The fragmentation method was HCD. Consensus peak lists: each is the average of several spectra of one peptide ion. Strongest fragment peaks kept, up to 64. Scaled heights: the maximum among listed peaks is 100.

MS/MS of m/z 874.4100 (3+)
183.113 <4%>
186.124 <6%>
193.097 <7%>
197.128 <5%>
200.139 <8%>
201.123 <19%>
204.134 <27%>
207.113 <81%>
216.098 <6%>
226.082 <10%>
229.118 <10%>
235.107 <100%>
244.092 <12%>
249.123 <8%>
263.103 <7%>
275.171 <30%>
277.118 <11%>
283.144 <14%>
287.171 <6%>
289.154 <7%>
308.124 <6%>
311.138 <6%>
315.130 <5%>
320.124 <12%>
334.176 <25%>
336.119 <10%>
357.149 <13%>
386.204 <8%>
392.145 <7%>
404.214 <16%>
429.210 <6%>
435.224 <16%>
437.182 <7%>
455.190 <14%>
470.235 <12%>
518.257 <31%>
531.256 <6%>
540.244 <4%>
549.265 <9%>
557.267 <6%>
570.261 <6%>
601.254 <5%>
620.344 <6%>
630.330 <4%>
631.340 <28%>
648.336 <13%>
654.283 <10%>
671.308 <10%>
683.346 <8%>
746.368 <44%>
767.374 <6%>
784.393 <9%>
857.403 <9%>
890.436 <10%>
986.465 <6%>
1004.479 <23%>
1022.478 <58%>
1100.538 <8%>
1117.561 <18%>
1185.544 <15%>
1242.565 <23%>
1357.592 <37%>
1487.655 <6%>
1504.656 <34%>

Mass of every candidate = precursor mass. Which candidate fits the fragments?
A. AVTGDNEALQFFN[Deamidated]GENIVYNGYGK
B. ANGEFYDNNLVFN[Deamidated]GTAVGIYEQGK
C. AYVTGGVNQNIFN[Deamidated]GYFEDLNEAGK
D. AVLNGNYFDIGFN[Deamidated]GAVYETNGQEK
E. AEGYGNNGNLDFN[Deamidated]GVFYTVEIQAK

Choice C, AYVTGGVNQNIFN[Deamidated]GYFEDLNEAGK. How many b and y ions match? 1 for A, 1 for B, 19 for C, 1 for D and 0 for E.

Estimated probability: 99%
Peak annotations: 204.134: y2 | 275.171: y3 | 404.214: y4 | 518.257: y5 | 631.340: y6 | 746.368: y7 | 1022.478: y9 | 1185.544: y10 | 1242.565: y11 | 1357.592: y12 | 1504.656: y13 | 235.107: b2 | 334.176: b3 | 435.224: b4 | 549.265: b6 | 648.336: b7 | 890.436: b9 | 1004.479: b10 | 1117.561: b11 | 186.124: y2-H2O | 386.204: y4-H2O | 857.403: y8-H2O | 531.256: b6-H2O | 630.330: b7-H2O | 986.465: b10-H2O | 1100.538: b11-NH3 | 207.113: a2 | 620.344: a7 | 183.113: VT-H2O internal | 201.123: VT internal | 216.098: TGG internal | 226.082: NE-H2O internal | 229.118: DL internal | 244.092: NE internal | 249.123: FE-CO internal | 263.103: FN[Deamidated] internal | 277.118: FE internal | 283.144: YF-CO internal | 311.138: YF internal | 315.130: NEA internal | 320.124: FN[Deamidated]G internal | 336.119: N[Deamidated]GY internal | 357.149: NQN internal | 392.145: FED internal | 470.235: NQNI internal